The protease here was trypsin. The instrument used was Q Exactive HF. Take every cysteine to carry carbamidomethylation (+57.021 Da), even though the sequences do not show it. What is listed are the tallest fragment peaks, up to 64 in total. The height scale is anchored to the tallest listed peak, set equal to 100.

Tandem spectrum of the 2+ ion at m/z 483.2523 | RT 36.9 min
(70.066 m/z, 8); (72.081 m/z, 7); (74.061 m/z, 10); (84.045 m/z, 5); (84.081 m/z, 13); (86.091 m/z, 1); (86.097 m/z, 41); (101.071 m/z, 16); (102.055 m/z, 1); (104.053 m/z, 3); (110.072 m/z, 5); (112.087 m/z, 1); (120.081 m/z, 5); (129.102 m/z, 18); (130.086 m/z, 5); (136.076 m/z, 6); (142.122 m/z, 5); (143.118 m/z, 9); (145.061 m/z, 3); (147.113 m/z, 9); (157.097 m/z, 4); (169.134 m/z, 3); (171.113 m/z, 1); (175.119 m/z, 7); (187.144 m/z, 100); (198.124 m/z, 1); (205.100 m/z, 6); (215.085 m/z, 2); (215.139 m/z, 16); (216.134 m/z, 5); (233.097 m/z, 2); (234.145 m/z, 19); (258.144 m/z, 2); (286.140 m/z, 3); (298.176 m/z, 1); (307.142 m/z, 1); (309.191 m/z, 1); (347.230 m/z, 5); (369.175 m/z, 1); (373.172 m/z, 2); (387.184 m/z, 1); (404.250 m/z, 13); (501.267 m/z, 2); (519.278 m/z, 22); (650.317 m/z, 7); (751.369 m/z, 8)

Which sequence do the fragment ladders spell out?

The precursor, m/z 483.2523 with charge state 2+, has neutral mass 964.490 Da.

y series, C-terminal end first, starting from the mass of water plus a proton (19.018):
y1 147.113: +128.095 = K
y2 234.145: +87.032 = S
y3 347.230: +113.085 = L/I
y4 404.250: +57.020 = G
y5 519.278: +115.028 = tentatively D
y6 650.317: +131.039 = M
y7 751.369: +101.052 = T
Difference between MH+ and the last y ion: 214.13 = possibly L/I + T

These singly charged ions give only part of the sequence: [214.13 Da]TM[115.028 Da]GLSK. L stands for leucine or isoleucine, which have the same mass.

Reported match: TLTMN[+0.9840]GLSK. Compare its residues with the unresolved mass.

Gap 214.13 -> TL (214.132)
Gap 115.028 -> N[+0.9840] (115.027)
Whole peptide: calculated 964.490 Da, measured 964.490.

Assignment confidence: 99%
Peak identities:
m/z 74.06: a1
m/z 84.08: imm(K-17)
m/z 86.10: imm(L/I)
m/z 104.05: imm(M)
m/z 129.10: y1-18
m/z 130.09: y1-17
m/z 143.12: internal GL-28
m/z 147.11: y1
m/z 171.11: internal GL
m/z 187.14: a2
m/z 205.10: internal TM-28
m/z 215.09: internal TM-18
m/z 215.14: b2
m/z 216.13: y2-18
m/z 233.10: internal TM
m/z 234.15: y2
m/z 258.14: internal GLS
m/z 286.14: internal N[+0.9840]GL
m/z 298.18: b3-18
m/z 347.23: y3
m/z 373.17: internal N[+0.9840]GLS
m/z 404.25: y4
m/z 501.27: y5-18
m/z 519.28: y5
m/z 650.32: y6
m/z 751.37: y7